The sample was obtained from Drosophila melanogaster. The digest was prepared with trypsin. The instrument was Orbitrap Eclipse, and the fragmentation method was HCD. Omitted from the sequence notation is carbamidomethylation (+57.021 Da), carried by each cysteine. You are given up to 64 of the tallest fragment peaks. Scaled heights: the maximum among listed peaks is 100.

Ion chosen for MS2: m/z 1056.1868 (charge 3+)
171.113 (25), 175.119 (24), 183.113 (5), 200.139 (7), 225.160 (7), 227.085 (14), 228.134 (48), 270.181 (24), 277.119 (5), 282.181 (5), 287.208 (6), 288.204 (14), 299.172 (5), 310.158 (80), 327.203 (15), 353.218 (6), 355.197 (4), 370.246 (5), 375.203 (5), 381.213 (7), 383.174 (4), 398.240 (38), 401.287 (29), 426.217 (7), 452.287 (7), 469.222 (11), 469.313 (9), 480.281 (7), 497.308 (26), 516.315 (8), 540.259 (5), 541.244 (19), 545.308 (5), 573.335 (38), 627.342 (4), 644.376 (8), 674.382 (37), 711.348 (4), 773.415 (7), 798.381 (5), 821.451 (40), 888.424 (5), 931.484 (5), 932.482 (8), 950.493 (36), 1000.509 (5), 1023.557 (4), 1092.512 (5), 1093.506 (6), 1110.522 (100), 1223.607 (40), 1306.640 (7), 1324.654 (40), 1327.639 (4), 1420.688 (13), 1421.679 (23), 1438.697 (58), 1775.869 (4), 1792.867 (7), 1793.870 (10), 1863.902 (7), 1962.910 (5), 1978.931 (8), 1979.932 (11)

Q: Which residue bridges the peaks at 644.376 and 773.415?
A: The residue mass of glutamate (E) is 129.043, which matches the gap of 129.039.

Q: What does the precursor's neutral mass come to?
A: By the relation M = (m/z − 1.00728) × 3, M is 3165.539 Da.

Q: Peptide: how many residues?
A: Peptide length = 27 residues.

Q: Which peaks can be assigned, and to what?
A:
mz,ion
175.119,y1
288.204,y2
401.287,y3
516.315,y4
573.335,y5
674.382,y6
821.451,y7
950.493,y8
1110.522,y9
1223.607,y10
1324.654,y11
1438.697,y12
1792.867,y13
1863.902,y14
1978.931,y15
171.113,b2
270.181,b3
398.240,b4
497.308,b5
644.376,b6
773.415,b7
931.484,b9
932.482,y8-H2O
1092.512,y9-H2O
1093.506,y9-NH3
1306.640,y11-H2O
1420.688,y12-H2O
1421.679,y12-NH3
888.424,y13-NH3 2+
381.213,b4-NH3
480.281,b5-NH3
1000.509,b10-H2O
370.246,a4
469.313,a5
200.139,int. VQ-CO
228.134,int. VQ
277.119,int. FE
327.203,int. VVQ
375.203,int. QVF
426.217,int. AK(+226.08)
469.222,int. K(+226.08)N
540.259,int. AK(+226.08)N
541.244,int. DAK(+226.08)
1793.870,y13 isotope
1979.932,y15 isotope

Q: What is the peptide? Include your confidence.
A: AVVQVFEGTSGIDAK(+226.08)NTLCEFTGDILR 90%

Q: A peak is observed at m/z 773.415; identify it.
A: Assignment for m/z 773.415: b7, i.e. the first 7 residues (AVVQVFE), charge 1+.

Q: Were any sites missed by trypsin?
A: No missed sites.